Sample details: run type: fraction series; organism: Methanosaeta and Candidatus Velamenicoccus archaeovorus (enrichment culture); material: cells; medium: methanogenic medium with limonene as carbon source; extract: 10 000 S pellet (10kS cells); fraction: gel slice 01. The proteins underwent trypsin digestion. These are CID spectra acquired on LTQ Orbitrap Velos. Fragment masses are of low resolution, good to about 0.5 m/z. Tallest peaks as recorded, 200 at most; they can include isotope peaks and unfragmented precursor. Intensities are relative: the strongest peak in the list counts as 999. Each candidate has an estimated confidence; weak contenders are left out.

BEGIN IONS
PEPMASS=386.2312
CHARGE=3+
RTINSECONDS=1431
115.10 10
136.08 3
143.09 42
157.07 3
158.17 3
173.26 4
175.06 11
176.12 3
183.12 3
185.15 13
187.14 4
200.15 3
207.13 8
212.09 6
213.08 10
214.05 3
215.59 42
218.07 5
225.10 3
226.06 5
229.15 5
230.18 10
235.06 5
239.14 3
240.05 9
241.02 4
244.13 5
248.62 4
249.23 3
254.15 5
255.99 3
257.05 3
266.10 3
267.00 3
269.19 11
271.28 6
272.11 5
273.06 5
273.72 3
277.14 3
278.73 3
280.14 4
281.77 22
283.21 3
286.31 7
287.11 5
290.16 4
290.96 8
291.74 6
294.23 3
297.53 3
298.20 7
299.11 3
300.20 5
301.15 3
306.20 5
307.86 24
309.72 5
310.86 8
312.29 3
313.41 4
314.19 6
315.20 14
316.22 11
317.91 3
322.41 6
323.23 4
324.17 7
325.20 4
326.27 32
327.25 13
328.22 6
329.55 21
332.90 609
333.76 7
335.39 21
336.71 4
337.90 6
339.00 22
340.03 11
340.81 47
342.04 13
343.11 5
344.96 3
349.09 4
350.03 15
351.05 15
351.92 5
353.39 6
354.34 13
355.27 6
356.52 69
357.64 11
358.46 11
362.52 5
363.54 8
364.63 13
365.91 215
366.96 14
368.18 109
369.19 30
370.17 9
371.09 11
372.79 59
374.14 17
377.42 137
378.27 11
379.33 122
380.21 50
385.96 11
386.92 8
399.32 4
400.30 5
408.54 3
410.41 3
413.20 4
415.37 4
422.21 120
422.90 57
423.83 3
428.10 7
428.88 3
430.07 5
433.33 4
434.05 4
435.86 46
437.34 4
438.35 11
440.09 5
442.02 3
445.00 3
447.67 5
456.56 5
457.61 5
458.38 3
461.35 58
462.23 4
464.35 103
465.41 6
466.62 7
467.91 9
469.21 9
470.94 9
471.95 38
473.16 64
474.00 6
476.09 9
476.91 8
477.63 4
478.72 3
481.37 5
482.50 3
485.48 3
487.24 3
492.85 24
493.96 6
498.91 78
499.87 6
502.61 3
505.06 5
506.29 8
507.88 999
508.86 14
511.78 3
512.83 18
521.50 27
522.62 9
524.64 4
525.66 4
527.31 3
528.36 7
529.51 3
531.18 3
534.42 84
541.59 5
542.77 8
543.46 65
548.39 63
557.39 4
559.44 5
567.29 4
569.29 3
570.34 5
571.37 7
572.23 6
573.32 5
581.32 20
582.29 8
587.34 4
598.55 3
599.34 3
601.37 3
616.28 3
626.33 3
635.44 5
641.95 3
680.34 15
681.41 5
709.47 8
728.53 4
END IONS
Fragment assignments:
y6++ 379.33
y7++ 435.86
y8++ 464.35
y9++ 507.88
y10++ 543.46
b2+ 143.09
y9-H2O+++ 332.90
y10-H2O++ 534.42
Peptide matches:
1. AASGIVVEVRR, 0.99
Mods: none; Molecular formula: C49H89N17O15; Calculated monoisotopic mass: 1155.6724 Da; Share of listed intensity explained: 46%; Bonds covered: 5 of 10; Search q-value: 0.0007; Stretches of unproven order: V6-R11